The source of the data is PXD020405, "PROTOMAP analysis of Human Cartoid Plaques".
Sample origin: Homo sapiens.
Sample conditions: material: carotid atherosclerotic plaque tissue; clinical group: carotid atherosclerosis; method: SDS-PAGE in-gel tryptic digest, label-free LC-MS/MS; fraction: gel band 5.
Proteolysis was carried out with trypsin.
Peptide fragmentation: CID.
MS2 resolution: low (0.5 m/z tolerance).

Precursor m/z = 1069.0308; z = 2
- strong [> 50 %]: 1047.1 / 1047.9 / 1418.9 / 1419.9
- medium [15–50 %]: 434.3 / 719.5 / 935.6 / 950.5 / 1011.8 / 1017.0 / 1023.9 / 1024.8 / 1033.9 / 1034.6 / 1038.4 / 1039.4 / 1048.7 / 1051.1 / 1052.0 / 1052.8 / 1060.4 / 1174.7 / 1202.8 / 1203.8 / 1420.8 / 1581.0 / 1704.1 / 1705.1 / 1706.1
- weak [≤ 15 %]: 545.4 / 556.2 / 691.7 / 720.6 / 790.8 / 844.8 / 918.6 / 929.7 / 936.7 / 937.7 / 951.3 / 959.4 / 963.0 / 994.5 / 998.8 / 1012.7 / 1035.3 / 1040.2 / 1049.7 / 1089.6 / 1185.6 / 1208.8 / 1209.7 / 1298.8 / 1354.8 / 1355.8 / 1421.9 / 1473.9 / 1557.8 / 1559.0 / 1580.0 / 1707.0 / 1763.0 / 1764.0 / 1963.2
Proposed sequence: YGQTIRPIC[Carbamidomethyl]LPC[Propionamide]TEGTTR, 70%
Neutral mass: 2136.047 Da
Peaks accounted for:
- y(4), 434.3
- b(5)-H2O or y(5)-H2O, 545.4
- a(6), 691.7
- b(6), 719.5
- b(6) 13C, 720.6
- y(14)^2, 844.8
- y(8)-NH3, 918.6
- b(8), 929.7
- y(8), 935.6
- y(8) 13C, 936.7
- y(16)^2, 959.4
- precursor-H2O^2, 1060.4
- b(9), 1089.6
- b(10)-NH3, 1185.6
- b(10), 1202.8
- b(10) 13C, 1203.8
- y(10), 1208.8
- y(10) 13C, 1209.7
- y(12), 1418.9
- y(12) 13C, 1419.9
- b(12), 1473.9
- b(13)-NH3 or y(13)-NH3, 1557.8
- b(14), 1704.1
- b(14) 13C, 1705.1
- b(17), 1963.2